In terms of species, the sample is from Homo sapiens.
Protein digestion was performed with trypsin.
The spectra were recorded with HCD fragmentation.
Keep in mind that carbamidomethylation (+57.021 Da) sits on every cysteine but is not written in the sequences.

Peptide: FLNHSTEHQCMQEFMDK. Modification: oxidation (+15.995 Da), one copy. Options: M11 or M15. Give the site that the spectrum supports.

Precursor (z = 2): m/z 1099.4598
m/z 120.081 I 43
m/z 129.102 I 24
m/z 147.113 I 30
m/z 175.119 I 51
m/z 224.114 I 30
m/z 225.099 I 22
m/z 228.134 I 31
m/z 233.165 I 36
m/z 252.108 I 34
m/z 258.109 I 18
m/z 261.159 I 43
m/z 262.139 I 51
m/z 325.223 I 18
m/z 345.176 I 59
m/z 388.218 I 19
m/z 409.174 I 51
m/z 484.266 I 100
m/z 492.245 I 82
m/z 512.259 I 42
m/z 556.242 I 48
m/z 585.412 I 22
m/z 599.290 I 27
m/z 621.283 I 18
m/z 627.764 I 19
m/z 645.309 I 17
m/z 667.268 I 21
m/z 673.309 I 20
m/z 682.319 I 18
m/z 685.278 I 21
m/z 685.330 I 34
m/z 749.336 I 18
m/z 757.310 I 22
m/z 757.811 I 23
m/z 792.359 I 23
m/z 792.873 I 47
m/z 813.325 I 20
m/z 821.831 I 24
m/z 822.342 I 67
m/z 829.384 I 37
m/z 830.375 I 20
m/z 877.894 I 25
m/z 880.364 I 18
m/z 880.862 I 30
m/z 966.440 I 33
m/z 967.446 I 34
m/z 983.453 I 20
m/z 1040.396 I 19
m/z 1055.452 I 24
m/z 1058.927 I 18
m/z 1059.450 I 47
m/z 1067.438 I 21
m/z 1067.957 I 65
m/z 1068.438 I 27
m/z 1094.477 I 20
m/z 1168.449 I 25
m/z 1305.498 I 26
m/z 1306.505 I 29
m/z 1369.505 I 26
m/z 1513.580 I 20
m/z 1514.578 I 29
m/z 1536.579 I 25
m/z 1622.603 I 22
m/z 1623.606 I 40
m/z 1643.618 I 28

Evidence: y3 at 409.174, y4 at 556.242 and b13^2 at 821.831. Fits M15. Does not fit M11. With the modification at M15, the peptide reads FLNHSTEHQCMQEFM(ox)DK.

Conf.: almost certain, 99%
Interpreted peaks:
120.08 imm(F)
129.10 y1-H2O
147.11 y1
233.17 a2
261.16 b2
262.14 y2
345.18 y3-CH4SO
409.17 y3
484.27 a4
492.25 y4-CH4SO
512.26 b4
556.24 y4
599.29 b5
621.28 y5-CH4SO
627.76 b10^2
667.27 y5-H2O
685.28 y5
757.31 b12^2
757.81 b12^2+i
813.33 b13-NH3^2
821.83 b13^2
829.38 b7
966.44 b8
967.45 b8+i